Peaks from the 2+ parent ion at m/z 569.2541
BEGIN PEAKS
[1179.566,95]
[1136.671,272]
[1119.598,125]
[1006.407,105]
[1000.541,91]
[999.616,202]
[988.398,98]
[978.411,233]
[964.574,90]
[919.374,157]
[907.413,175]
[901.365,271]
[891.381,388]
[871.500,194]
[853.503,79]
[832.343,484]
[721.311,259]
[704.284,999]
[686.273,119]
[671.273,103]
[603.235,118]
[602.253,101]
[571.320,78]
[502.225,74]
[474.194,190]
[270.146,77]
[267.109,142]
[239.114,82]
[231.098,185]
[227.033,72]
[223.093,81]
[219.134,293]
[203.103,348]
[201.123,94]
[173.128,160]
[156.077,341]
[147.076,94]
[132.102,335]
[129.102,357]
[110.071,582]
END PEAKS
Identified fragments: y1 +L at 132.102, y2 +S at 219.134, y8 at 907.413, b2 +TE at 231.098, b4 +DR at 502.225, b6 +SD at 704.284, b7 +Q at 832.343, b8 +S at 919.374, b9 +S at 1006.407, y2-H2O at 201.123, b6-H2O at 686.273, b8-H2O at 901.365, b9-H2O at 988.398, a2 at 203.103, a8 at 891.381, a9 at 978.411, internal DRSD at 474.194
Match: TEDRSDQSSL [almost certain]
Mods: none
Theoretical neutral mass: 1136.4946 Da
Mass error: -0.8 ppm
Backbone bonds with an ion: 6 of 9
Protein match: 3'-5' RNA helicase YTHDC2 (YTHDC2, Q9H6S0)
Protein positions: 1244-1253
Protein's organism: Homo sapiens

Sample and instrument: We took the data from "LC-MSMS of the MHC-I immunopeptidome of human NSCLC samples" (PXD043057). Source species: Homo sapiens. Sample details: material: lung tumor tissue; clinical group: non-small cell lung carcinoma; extract: MHC class I immunoprecipitation (W6/32), eluted peptides. The experiment did not involve protease digestion of the sample. The mass spectrometer used for acquisition was orbitrap.